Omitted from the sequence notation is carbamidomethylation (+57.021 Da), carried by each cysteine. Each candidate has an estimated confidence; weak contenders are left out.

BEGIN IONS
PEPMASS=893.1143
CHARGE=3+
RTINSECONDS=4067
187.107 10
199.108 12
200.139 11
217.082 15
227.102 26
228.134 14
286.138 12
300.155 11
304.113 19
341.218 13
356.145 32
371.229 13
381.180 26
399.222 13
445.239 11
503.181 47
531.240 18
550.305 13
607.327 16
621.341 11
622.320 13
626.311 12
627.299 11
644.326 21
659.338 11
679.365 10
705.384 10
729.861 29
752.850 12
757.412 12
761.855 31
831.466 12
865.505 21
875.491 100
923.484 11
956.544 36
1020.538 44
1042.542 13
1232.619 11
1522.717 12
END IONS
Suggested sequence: TDSINILADVLPEEM(ox)PTTVLQSM(ox)K
ID confidence: fairly high
Other possibilities: -
Modified residues: oxidation on M15 and oxidation on M23; Theoretical neutral mass: 2676.3238 Da; Precursor mass error: -1.0 ppm; Intensity explained: 63%; Backbone bonds with an ion: 11 of 23; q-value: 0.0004; Taxon: Homo sapiens; Precursor neutral mass: 2676.321 Da
Annotation: b2 at 217.082, int ADV at 286.138, int LAD at 300.155, b3 at 304.113, int INI at 341.218, int PEE at 356.145, y3 at 381.180, int LADV at 399.222, y4-CH4SO at 445.239, int PEEM(ox) at 503.181, b5 at 531.240, y5 at 622.320, b6-H2O at 626.311, b6-NH3 at 627.299, b6 at 644.326, y13-CH4SO 2+ at 729.861, y13-H2O 2+ at 752.850, b7 at 757.412, y13 2+ at 761.855, y8 at 923.484, y9-CH4SO at 956.544, y9 at 1020.538, b10 at 1042.542, y11-CH4SO at 1232.619, y13 at 1522.717

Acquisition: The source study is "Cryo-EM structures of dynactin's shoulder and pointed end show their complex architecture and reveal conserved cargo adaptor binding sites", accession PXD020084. Taxonomy: Homo sapiens. Purified dynactin crosslinked with BS3, acetone precipitated, reduced, alkylated, Lys-C/trypsin digested; crosslinks enriched by SCX or peptide SEC fractionation; nanoLC on 50 cm EASY-Spray column, Orbitrap Fusion Lumos data-dependent acquisition. Sample details: run type: fraction series; material: purified dynactin complex from brain; treatment: BS3 crosslinking; dose: 1.5 mM BS3; time: 2 hours crosslinking at 4 °C; extract: peptide size exclusion crosslink enrichment; fraction: SEC fraction 10. Protease: trypsin. Acquired on Orbitrap Fusion Lumos.